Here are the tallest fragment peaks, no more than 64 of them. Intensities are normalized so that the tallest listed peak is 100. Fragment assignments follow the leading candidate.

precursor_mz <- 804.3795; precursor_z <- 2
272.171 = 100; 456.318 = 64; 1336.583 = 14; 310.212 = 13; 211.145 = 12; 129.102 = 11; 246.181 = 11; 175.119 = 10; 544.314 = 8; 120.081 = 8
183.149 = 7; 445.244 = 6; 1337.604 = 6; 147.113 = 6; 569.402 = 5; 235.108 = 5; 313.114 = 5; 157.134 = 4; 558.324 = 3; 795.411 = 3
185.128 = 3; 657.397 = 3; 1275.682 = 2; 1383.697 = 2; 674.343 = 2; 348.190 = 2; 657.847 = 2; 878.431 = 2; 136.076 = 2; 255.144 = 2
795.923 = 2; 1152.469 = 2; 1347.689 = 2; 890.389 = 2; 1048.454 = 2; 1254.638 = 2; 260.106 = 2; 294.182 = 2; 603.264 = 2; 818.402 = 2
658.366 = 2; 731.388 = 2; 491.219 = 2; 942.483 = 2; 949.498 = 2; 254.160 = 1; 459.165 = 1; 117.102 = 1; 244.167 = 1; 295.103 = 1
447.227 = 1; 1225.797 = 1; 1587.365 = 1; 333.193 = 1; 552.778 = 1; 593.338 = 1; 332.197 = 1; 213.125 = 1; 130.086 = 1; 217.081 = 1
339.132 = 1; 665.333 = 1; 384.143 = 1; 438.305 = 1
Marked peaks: y(1) +R at 175.119, y(2) +P at 272.171, y(7) at 818.402, y(9) +DD at 1048.454, b(2) +AI at 185.128, b(3) +F at 332.197, b(4) +D at 447.227, b(12) at 1336.583, y(2)-H2O at 254.160, y(2)-NH3 at 255.144, a(2) at 157.134, immonium F at 120.081
Best candidate: AIFDLDDKSESDPR
Assignment confidence: 99%
Modifications: none | Molecular formula: C68H106N18O27 | Share of listed intensity explained: 40% | Bonds covered: 7 of 13 | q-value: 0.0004 | From protein: Succinate--CoA ligase [GDP-forming] subunit beta, mitochondrial (NEMVEDRAFT_v1g163681, A7RX31) | Protein positions: 276-289 | Taxon: Nematostella vectensis | Precursor neutral mass: 1606.744 Da | Order taken from the database: A1-I2, K8-D12

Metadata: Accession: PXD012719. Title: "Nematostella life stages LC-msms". The biological material was derived from Nematostella vectensis. The proteins had been digested by trypsin. The instrument was Q Exactive, and the fragmentation method was HCD.